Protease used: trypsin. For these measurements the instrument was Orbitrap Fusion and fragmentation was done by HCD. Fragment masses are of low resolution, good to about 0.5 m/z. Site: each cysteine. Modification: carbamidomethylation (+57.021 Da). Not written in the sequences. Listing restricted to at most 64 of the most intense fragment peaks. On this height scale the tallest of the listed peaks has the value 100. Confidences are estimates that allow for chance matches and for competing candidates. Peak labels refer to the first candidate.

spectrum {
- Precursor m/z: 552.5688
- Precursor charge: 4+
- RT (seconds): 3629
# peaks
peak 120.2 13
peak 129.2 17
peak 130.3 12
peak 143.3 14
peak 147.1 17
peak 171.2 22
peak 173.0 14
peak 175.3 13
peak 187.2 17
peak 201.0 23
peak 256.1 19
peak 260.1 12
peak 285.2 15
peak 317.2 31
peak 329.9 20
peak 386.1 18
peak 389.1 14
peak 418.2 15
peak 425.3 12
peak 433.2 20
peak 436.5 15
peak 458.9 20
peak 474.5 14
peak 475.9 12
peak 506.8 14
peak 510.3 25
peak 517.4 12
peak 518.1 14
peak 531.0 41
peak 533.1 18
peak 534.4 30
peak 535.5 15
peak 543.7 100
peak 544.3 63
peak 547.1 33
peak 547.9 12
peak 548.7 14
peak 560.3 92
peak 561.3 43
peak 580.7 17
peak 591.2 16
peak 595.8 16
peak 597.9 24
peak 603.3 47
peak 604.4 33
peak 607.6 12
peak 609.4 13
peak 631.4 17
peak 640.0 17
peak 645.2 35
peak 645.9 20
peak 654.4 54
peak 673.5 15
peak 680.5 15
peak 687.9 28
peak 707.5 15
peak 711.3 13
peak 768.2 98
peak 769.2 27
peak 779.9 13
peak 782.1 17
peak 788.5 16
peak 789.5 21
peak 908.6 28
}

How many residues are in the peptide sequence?
Peptide length = 20 residues.

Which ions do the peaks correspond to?
y(1)-H2O+: 129.2
y(1)+: 147.1
y(2)+: 260.1
y(3)+: 317.2
b(9)++: 547.1
y(6)+: 560.3
y(6)+ 13C: 561.3
b(10)++: 603.3
b(11)++: 654.4
y(7)+: 673.5
b(13)++: 768.2
y(8)+: 788.5

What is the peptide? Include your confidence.
IKQQNRNPLLTLDIGADGLK, 99%

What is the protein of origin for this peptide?
serine-type D-Ala-D-Ala carboxypeptidase (TK0001_2859, A0A2N9AQ18), residues 214 to 233; it is shared, with other genes numbering 2.

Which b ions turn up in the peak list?
b9, b10, b11 and b13.

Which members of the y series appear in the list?
y1, y2, y3, y6, y7 and y8.